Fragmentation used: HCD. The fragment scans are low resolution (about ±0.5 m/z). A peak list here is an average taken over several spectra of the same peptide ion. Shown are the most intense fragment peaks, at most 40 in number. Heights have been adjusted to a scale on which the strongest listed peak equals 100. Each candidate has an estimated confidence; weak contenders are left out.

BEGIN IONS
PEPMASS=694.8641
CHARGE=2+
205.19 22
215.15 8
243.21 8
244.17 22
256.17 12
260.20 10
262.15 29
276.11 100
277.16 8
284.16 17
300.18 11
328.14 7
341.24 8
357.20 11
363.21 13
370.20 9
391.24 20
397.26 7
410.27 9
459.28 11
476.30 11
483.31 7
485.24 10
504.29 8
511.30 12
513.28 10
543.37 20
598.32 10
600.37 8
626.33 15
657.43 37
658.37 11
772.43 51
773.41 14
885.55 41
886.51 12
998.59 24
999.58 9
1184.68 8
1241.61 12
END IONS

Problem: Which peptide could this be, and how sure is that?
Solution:
- FGGELIDGGPWLK (prob. 0.99)

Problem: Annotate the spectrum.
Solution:
260.20	y2
543.37	y4
600.37	y5
657.43	y6
772.43	y7
885.55	y8
998.59	y9
1184.68	y11
1241.61	y12
205.19	b2
262.15	b3
391.24	b4
504.29	b5
243.21	y2-NH3
244.17	b3-H2O
363.21	a4
476.30	a5
658.37	y6 iso1
773.41	y7 iso1
886.51	y8 iso1
999.58	y9 iso1